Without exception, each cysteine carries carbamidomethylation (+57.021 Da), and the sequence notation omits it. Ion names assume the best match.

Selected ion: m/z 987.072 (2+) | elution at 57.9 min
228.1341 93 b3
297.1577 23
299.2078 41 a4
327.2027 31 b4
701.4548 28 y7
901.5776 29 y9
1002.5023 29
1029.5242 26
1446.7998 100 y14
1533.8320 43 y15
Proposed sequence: VAGVLSPYDGLSIGILSALK
Posterior probability: 90%
PTMs: none
Formula: C91H153N21O27
Calculated monoisotopic mass: 1972.1245 Da
Share of listed intensity explained: 82%
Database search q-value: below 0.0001
Source protein: Sugar ABC transporter periplasmic protein (RAM_22435, A0A9R0NYK4)
Protein positions: 243-262
Species: Amycolatopsis mediterranei

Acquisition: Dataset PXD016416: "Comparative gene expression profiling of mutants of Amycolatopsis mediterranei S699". The biological source of the sample is Amycolatopsis mediterranei S699. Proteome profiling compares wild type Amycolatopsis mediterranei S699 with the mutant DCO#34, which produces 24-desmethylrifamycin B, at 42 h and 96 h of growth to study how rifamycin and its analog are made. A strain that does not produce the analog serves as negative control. Conditions of this sample: material: cells. The proteins were cleaved with trypsin. The data come from Q Exactive.